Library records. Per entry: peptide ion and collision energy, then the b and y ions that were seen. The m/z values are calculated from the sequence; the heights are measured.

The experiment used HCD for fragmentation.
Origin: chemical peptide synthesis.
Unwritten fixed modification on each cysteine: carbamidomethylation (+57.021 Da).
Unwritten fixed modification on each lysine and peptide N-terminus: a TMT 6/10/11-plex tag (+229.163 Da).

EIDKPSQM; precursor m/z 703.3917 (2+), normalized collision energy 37
278.117 2 y2
359.213 36 b1
365.149 2 y3
462.202 13 y4
472.297 17 b2
472.794 25 b4(2+)
521.321 8 b5(2+)
564.837 13 b6(2+)
587.324 100 b3
628.866 18 b7(2+)
819.460 60 y5
934.487 15 y6
944.582 5 b4
1047.571 18 y7

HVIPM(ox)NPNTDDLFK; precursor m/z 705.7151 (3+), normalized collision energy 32
290.194 3 b3(2+)
338.721 5 b4(2+)
367.229 14 b1
376.276 28 y1
412.239 7 b5(2+)
466.298 40 b2
469.260 5 b6(2+)
517.786 3 b7(2+)
523.344 44 y2
574.808 1 b8(2+)
579.382 100 b3
589.816 12 y8(2+)
636.428 18 y3
646.838 1 y9(2+)
676.434 1 b4
740.359 3 b11(2+)
751.455 14 y4
768.882 4 y11(2+)
823.470 6 b5
866.482 13 y5
937.513 13 b6
967.530 11 y6
1081.573 4 y7
1178.625 8 y8
1292.668 2 y9

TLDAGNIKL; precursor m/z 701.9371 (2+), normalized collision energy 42
331.218 59 b1
444.302 18 b2
480.290 2 y7(2+)
489.360 47 y2
559.329 100 b3
602.444 14 y3
630.366 17 b4
636.390 13 b8(2+)
687.387 20 b5
716.487 8 y4
773.508 11 y5
801.430 53 b6
844.545 33 y6
914.514 17 b7
959.572 16 y7
1072.656 11 y8

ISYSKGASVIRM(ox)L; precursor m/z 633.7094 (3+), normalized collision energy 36
343.254 75 b1
519.323 25 b5(2+)
583.353 25 b7(2+)
626.869 100 b8(2+)
676.403 100 b9(2+)
732.945 50 b10(2+)

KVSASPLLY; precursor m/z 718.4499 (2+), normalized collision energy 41
182.081 5 y1
295.165 5 y2
422.786 27 b4(2+)
466.302 100 b5(2+)
505.302 1 y4
514.829 14 b6(2+)
571.371 26 b7(2+)
587.428 14 b1
627.913 1 b8(2+)
686.497 6 b2
773.529 8 b3
844.566 11 b4
931.598 19 b5
1141.734 4 b7

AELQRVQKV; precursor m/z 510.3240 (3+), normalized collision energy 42
118.086 3 y1
301.207 29 b1
302.205 4 y3(2+)
414.250 22 b5(2+)
429.790 5 y5(2+)
430.250 100 b2
463.785 3 b6(2+)
475.344 44 y2
493.819 5 y6(2+)
527.814 7 b7(2+)
543.334 63 b3
550.361 20 y7(2+)
603.403 46 y3
614.882 14 y8(2+)
671.393 25 b4
702.471 26 y4
827.494 1 b5
926.562 1 b6
1054.621 4 b7

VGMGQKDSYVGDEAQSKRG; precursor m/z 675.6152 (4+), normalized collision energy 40
232.140 6 y2
295.203 4 y3(2+)
329.239 33 b1
338.719 6 y4(2+)
386.260 26 b2
402.748 3 y5(2+)
438.267 50 y6(2+)
502.788 100 y7(2+)
517.301 19 b3
530.323 17 b6(2+)
560.301 8 y8(2+)
574.322 10 b4
587.836 53 b7(2+)
631.352 32 b8(2+)
638.346 4 y10(2+)
666.693 4 y14(3+)
702.381 14 b5
712.884 36 b9(2+)
719.878 7 y11(2+)
728.387 4 y16(3+)
762.418 12 b10(2+)
763.394 36 y12(2+)
790.929 4 b11(2+)
791.074 17 y18(3+)
804.489 4 y5
820.908 6 y13(2+)
848.442 100 b12(2+)
875.526 11 y6
912.964 11 b13(2+)
948.482 4 b14(2+)
1004.569 15 y7
1119.596 4 y8
1157.597 4 y17(2+)
1176.617 18 y9
1186.107 11 y18(2+)
1275.685 6 y10
1525.781 4 y12

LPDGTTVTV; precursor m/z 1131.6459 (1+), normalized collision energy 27
219.134 1 y2
343.254 80 b1
440.307 3 b2
555.334 100 b3
612.355 8 b4
713.403 20 b5
789.399 75 y8
814.451 26 b6
913.519 51 b7
1014.567 24 b8

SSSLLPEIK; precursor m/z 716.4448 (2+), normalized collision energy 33
317.202 5 b1
376.276 12 y1
404.234 4 b2
489.360 9 y2
491.266 9 b3
604.350 23 b4
618.402 2 y3
715.455 40 y4
717.434 100 b5
828.539 5 y5
941.623 1 y6
943.530 4 b7
1028.655 1 y7
1056.614 2 b8
1115.687 1 y8

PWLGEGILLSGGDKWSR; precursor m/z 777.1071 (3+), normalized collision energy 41
175.119 45 y1
262.151 11 y2
327.223 6 b1
403.248 63 y4(2+)
448.230 10 y3
513.302 62 b2
617.841 13 y9(2+)
626.386 45 b3
674.383 17 y10(2+)
683.408 34 b4
759.435 12 y12(2+)
805.488 43 y4
812.450 24 b5
869.472 100 b6
909.010 6 y15(2+)
977.537 6 y6
982.556 49 b7
1034.558 13 y7
1095.640 13 b8
1121.590 27 y8
1234.674 18 y9
1347.758 12 y10
1517.864 5 y12
1524.826 4 b13
1703.928 7 y14

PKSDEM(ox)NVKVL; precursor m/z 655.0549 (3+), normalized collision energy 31
231.170 2 y2
342.744 8 b2(2+)
386.260 3 b3(2+)
443.774 100 b4(2+)
508.295 22 b5(2+)
581.813 8 b6(2+)
588.428 28 y3
638.834 18 b7(2+)
687.497 9 y4
688.368 18 b8(2+)
801.540 11 y5
886.540 3 b4
948.575 4 y6
1077.618 16 y7

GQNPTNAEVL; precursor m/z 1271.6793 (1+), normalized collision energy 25
287.192 2 b1
415.250 11 b2
529.293 66 b3
626.346 4 b4
727.394 20 b5
743.393 14 y7
841.437 38 b6
857.436 4 y8
912.474 46 b7
1041.516 81 b8
1140.585 100 b9